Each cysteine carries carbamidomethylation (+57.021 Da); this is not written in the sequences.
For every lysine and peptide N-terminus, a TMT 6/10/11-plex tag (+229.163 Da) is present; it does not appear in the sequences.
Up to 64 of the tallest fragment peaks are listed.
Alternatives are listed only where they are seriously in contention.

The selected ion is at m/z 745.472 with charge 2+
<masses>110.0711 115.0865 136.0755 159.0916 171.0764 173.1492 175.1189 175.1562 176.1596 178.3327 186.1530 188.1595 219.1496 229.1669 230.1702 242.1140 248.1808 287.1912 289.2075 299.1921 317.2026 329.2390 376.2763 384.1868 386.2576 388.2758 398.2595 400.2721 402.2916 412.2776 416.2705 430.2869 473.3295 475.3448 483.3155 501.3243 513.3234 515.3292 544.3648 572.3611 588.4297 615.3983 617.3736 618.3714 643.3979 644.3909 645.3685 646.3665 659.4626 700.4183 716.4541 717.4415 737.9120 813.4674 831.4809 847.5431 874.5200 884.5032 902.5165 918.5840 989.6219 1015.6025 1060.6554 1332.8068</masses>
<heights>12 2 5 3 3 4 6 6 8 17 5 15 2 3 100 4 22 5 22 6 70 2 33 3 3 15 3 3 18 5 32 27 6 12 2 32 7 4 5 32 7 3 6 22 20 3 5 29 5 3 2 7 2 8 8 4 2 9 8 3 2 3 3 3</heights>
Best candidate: SIAAATSALVK (confidence 0.99)
Modifications: only the fixed ones
Explained intensity: 61%
Bond coverage: 9 of 10
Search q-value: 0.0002
Order not shown by the fragments: T6-S7
Interpreted peaks: 376.2763 -> y_1+, 475.3448 -> y_2+, 588.4297 -> y_3+, 659.4626 -> y_4+, 847.5431 -> y_6+, 918.5840 -> y_7+, 989.6219 -> y_8+, 1060.6554 -> y_9+, 317.2026 -> b_1+, 430.2869 -> b_2+, 501.3243 -> b_3+, 572.3611 -> b_4+, 643.3979 -> b_5+, 831.4809 -> b_7+, 902.5165 -> b_8+, 1015.6025 -> b_9+, 412.2776 -> b_2-H2O+, 483.3155 -> b_3-H2O+, 813.4674 -> b_7-H2O+, 884.5032 -> b_8-H2O+, 289.2075 -> a_1+, 402.2916 -> a_2+, 473.3295 -> a_3+, 544.3648 -> a_4+, 874.5200 -> a_8+, 230.1702 -> whole tag

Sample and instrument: Organism of origin: Homo sapiens. Lower extremity artery tissue from amputations; proteins digested and TMT6-labelled, pooled, analysed by LC-MS/MS on a TripleTOF 5600 with a 95 min gradient, two repeat injections. Conditions of this sample: material: lower extremity artery. The digest was prepared with trypsin. Note that the data were acquired on TripleTOF 5600 with HCD fragmentation.